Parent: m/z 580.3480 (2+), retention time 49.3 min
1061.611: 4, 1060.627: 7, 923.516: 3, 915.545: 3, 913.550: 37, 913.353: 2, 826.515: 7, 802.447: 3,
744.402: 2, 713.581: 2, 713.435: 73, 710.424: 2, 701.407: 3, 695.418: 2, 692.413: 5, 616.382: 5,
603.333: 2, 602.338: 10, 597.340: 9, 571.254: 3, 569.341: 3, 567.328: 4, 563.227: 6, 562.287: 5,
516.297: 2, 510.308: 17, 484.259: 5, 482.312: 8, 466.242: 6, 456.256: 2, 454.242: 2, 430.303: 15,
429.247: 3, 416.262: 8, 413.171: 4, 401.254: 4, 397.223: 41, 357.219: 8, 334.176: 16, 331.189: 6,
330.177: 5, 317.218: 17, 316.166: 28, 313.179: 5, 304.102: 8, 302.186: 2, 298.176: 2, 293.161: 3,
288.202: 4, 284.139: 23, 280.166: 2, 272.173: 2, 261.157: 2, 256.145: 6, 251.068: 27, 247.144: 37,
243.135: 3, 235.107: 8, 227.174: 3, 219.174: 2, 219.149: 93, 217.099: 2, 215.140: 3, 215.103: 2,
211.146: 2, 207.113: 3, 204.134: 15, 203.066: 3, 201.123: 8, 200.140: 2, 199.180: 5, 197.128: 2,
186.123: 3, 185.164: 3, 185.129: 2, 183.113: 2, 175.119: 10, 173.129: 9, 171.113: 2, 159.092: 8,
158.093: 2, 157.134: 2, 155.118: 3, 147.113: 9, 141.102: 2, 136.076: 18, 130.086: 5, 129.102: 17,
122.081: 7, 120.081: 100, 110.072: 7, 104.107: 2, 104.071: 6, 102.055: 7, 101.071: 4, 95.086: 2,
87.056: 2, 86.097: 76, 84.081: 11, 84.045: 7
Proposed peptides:
1) VFSLPWLIGK (firm, 99%)
PTMs: none
Calculated mass: 1158.6801 Da
Precursor mass error: +1.1 ppm
Share of listed intensity explained: 73%
Bond coverage: 9 of 9
Order not shown by the fragments: none
Annotation: 147.113 [y1], 204.134 [y2], 317.218 [y3], 430.303 [y4], 616.382 [y5], 713.435 [y6], 357.219 [y6 2+], 826.515 [y7], 913.550 [y8], 1060.627 [y9], 247.144 [b2], 334.176 [b3], 129.102 [y1-H2O], 130.086 [y1-NH3], 186.123 [y2-H2O], 316.166 [b3-H2O], 429.247 [b4-H2O], 219.149 [a2], 171.113 [int. IG], 173.129 [int. SL-CO], 183.113 [int. SL-H2O], 199.180 [int. LI-CO], 201.123 [int. SL], 207.113 [int. FS-CO], 211.146 [int. LP], 227.174 [int. LI], 235.107 [int. FS], 256.145 [int. PW-CO], 280.166 [int. SLP-H2O], 284.139 [int. PW], 298.176 [int. SLP], 397.223 [int. LPW], 484.259 [int. SLPW], 510.308 [int. LPWL], 567.328 [int. PWLIG], 84.081 [K-NH3 immonium], 86.097 [L/I immonium], 120.081 [F immonium], 159.092 [W immonium]

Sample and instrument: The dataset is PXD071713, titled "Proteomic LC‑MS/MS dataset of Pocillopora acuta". The sample material stems from Pocillopora acuta. The study asks which coral proteins change at the onset of metamorphosis, from swimming planula to the metamorphosis-committed settler (stage 4). Pools of larvae from distinct brooding Pocillopora acuta parent colonies were sampled at both stages to consider maternal carry-over effects. Sample details: material: whole larvae (pool of 10); time: stage 4 settler. The protein sample was treated with trypsin for digestion. Fragmentation was carried out by HCD, with Q Exactive HF as the instrument.